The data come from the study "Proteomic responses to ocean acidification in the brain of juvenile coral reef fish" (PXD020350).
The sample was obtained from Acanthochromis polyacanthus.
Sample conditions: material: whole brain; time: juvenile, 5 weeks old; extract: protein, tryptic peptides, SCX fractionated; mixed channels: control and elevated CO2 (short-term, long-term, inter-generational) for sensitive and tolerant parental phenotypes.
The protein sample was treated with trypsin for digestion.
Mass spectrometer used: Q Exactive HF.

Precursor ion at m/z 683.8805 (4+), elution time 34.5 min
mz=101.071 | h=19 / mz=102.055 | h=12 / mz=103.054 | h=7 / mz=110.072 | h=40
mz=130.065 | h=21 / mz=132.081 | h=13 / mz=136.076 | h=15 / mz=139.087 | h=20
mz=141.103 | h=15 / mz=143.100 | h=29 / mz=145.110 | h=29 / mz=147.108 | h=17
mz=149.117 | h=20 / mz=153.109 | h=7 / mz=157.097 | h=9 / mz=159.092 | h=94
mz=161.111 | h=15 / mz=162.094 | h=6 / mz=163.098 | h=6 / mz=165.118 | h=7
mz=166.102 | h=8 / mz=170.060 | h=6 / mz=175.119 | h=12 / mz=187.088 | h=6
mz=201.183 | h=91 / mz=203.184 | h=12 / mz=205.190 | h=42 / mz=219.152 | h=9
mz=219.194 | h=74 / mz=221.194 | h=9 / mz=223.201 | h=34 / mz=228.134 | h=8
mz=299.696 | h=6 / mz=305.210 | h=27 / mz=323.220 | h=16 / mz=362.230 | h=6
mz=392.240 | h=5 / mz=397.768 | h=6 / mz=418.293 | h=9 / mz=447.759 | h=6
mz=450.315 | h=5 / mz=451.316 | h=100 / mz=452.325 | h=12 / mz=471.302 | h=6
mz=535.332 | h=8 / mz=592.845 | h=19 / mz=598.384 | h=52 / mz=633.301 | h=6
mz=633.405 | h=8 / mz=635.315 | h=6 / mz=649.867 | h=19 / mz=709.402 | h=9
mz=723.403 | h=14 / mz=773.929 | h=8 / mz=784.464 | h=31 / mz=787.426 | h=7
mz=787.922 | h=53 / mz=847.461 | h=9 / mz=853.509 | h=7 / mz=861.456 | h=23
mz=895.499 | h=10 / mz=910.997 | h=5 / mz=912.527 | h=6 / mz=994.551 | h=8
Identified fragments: {"451.316": "y1 +K[iTRAQ8plex]", "598.384": "y2 +F", "299.696": "y2++", "784.464": "y3 +W", "912.527": "y4 +Q", "362.230": "b1 +[iTRAQ8plex]-G", "397.768": "b2++ +K[iTRAQ8plex]", "471.302": "b3++ +F", "535.332": "b4++ +Q", "592.845": "b5++ +D", "649.867": "b6++ +N", "723.403": "b7++ +F", "787.922": "b8++ +E", "861.456": "b9++ +F", "910.997": "b10++ +V", "895.499": "y4-NH3", "101.071": "immonium Q", "102.055": "immonium E", "159.092": "immonium W", "305.210": "tag ion"}
Likeliest peptide: [iTRAQ8plex]-GK[iTRAQ8plex]FQDNFEFVQWFK[iTRAQ8plex] - confident, 99%
Molecular formula: C110[13C]21H190N29[15N]3O31
Theoretical neutral mass: 2731.4890 Da
Precursor mass error: +1.4 ppm
Explained intensity: 42%
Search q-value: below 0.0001
Order not shown by the fragments: none